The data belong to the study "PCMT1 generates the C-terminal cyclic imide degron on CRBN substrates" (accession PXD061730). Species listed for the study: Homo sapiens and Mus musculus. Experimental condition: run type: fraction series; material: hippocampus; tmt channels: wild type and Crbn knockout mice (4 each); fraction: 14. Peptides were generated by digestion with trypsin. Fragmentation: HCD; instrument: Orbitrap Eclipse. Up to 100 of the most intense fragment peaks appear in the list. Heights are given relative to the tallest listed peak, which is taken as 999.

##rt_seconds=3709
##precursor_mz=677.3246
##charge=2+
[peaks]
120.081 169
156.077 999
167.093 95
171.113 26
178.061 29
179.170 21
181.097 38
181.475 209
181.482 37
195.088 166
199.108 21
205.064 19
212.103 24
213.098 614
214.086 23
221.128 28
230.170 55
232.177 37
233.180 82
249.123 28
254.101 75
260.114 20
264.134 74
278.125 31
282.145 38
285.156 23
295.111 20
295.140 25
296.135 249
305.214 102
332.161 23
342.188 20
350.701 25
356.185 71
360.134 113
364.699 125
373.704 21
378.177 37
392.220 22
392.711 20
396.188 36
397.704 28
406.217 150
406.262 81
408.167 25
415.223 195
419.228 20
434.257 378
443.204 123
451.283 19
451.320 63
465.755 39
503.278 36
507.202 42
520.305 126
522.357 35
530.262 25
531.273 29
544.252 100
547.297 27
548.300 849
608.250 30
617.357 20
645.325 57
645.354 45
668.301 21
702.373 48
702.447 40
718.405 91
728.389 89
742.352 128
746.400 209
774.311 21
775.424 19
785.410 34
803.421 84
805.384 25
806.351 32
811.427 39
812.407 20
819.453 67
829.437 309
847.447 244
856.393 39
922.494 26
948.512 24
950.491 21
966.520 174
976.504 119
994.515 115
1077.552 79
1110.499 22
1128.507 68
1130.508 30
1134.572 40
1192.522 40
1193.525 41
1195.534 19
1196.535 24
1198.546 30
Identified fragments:
ion	m/z
y1 +H	156.077
y2 +G	213.098
y3 +M[Oxidation]	360.134
y4 +F	507.202
y5 +T	608.250
y7 +PT	806.351
b1 +[TMTpro]-E	434.257
b2 +N	548.300
b3 +P	645.354
b4 +T	746.400
b5 +T	847.447
b6 +F	994.515
y2-H2O	195.088
y3-CH4SO	296.135
y4-CH4SO	443.204
y5-CH4SO	544.252
y7-CH4SO	742.352
y8-CH4SO	856.393
b2-NH3	531.273
b4-H2O	728.389
b5-H2O	829.437
b6-H2O	976.504
b7-CH4SO	1077.552
b8-CH4SO	1134.572
a1	406.262
a2	520.305
a3	617.357
a4	718.405
a5	819.453
a6	966.520
precursor-CH4SO++	645.325
int PT-CO	171.113
int PT-H2O	181.097
int PT	199.108
int M[Oxidation]G	205.064
int NP	212.103
int TF-CO	221.128
int TF	249.123
int FM[Oxidation]	295.111
imm F	120.081
intact tag	305.214
Proposed sequence: [TMTpro]-ENPTTFM[Oxidation]GH
Confidence: almost certain
Precursor error: -0.7 ppm
Matched intensity: 70%
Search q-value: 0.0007
Protein: Albumin (Alb, P07724)
Measured neutral mass: 1352.635 Da
Residues the ladder does not order: none